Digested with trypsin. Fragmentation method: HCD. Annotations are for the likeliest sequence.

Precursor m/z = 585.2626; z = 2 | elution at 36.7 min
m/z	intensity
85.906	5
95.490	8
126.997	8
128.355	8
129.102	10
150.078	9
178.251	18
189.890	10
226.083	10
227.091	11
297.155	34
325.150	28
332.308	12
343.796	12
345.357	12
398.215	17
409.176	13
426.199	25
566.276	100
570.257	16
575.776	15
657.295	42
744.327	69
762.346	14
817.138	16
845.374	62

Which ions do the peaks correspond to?
m/z 129.102: y1-18
m/z 226.083: b2
m/z 297.155: a3
m/z 325.150: b3
m/z 398.215: y3
m/z 409.176: b4-17
m/z 426.199: b4
m/z 570.257: y5
m/z 744.327: y7
m/z 845.374: y8

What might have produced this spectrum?
(-17.03)-QNVTSSGDHNK (confidence 0.99)

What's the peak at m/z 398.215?
At m/z 398.215 the ion is y3, which denotes the last 3 residues (HNK), charge 1+.